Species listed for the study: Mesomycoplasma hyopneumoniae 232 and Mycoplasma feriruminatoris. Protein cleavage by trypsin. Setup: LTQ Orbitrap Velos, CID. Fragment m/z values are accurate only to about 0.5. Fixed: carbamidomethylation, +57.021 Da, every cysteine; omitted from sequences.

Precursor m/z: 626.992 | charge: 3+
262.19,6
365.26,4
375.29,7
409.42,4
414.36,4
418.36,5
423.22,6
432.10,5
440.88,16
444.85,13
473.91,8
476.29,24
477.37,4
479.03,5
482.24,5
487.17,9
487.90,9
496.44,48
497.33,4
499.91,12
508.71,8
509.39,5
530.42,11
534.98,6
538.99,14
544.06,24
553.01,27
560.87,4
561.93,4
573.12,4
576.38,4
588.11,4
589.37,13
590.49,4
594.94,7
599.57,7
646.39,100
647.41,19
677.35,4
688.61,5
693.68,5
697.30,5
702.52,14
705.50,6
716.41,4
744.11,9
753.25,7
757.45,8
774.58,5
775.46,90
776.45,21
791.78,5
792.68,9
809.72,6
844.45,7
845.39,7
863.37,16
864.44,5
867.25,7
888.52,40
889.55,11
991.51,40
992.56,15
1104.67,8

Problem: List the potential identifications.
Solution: FFTHATSAQIEGITIDK
Probability: 99%

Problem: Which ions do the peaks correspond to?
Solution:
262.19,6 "y(2)"
365.26,4 "?"
375.29,7 "y(3)"
409.42,4 "?"
414.36,4 "?"
418.36,5 "?"
423.22,6 "?"
432.10,5 "?"
440.88,16 "?"
444.85,13 "y(8)++"
473.91,8 "?"
476.29,24 "y(4)"
477.37,4 "y(4) iso1"
479.03,5 "?"
482.24,5 "?"
487.17,9 "b(9)-H2O++"
487.90,9 "?"
496.44,48 "b(9)++"
497.33,4 "?"
499.91,12 "y(9)-H2O++"
508.71,8 "y(9)++"
509.39,5 "?"
530.42,11 "?"
534.98,6 "?"
538.99,14 "?"
544.06,24 "?"
553.01,27 "b(10)++"
560.87,4 "?"
561.93,4 "?"
573.12,4 "?"
576.38,4 "?"
588.11,4 "?"
589.37,13 "y(5)"
590.49,4 "y(5) iso1"
594.94,7 "?"
599.57,7 "?"
646.39,100 "y(6)"
647.41,19 "y(6) iso1"
677.35,4 "a(6)"
688.61,5 "?"
693.68,5 "?"
697.30,5 "?"
702.52,14 "b(13)++"
705.50,6 "b(6)"
716.41,4 "?"
744.11,9 "b(14)-H2O++"
753.25,7 "?"
757.45,8 "y(7)-H2O"
774.58,5 "?"
775.46,90 "y(7)"
776.45,21 "y(7) iso1"
791.78,5 "?"
792.68,9 "?"
809.72,6 "?"
844.45,7 "?"
845.39,7 "?"
863.37,16 "b(8)"
864.44,5 "b(8) iso1"
867.25,7 "?"
888.52,40 "y(8)"
889.55,11 "y(8) iso1"
991.51,40 "b(9)"
992.56,15 "b(9) iso1"
1104.67,8 "b(10)"

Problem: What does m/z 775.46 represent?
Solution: The ion observed at m/z 775.46 is y(7). It represents the last 7 residues (EGITIDK), charge 1+.

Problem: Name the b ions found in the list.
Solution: b6, b8, b9, b10 and b13.

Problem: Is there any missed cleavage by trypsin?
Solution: Zero missed sites.